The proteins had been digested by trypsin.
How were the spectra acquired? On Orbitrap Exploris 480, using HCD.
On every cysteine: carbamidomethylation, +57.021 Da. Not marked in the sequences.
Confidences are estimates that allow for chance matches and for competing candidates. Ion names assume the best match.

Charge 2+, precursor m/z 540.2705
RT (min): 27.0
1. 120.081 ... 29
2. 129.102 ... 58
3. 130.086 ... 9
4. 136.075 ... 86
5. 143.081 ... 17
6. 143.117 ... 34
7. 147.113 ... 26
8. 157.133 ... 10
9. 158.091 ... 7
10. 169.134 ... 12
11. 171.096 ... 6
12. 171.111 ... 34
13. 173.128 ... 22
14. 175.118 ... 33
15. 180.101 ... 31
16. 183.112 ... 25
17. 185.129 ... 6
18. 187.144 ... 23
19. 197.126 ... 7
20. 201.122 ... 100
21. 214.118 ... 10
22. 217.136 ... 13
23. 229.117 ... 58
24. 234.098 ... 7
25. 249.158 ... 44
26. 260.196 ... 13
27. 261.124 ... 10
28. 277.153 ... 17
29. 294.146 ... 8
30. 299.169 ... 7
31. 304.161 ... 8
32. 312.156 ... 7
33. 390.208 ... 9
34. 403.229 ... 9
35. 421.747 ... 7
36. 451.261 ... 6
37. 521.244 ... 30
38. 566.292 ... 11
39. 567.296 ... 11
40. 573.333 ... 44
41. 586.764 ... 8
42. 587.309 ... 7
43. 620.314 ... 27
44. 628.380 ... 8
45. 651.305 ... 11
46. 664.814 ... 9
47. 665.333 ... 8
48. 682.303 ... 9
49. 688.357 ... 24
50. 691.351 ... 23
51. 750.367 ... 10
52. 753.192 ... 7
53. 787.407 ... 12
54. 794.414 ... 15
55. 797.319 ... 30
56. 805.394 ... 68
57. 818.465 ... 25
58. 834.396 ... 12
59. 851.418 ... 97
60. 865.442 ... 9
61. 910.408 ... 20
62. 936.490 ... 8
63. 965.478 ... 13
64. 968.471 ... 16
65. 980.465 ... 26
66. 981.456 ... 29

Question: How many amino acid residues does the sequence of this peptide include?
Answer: Residue count: 9.

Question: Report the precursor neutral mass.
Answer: Evaluating 2 × (m/z − 1.00728) gives 1078.526 Da.

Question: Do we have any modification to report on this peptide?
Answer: No, none.

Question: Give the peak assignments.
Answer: Imm-Y = 136.075; y1-NH3 = 158.091; y1 = 175.118; a2 = 201.122; b2 = 229.117; y2 = 304.161; y3 = 403.229; y5 = 573.333; y6 = 688.357; y7-NH3 = 834.396; y7 = 851.418; y8 = 980.465

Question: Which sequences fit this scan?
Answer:
1. VEYDGIVER [0.99]

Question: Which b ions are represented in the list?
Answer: b2.

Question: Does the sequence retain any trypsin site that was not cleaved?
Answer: Missed sites: 0.

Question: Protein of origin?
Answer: Prolyl 4-hydroxylase subunit alpha-2 (phy-2, Q20065), residues 270 to 278.

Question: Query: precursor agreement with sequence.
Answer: The calculated value is m/z 540.2720, and the resulting error is -2.8 ppm.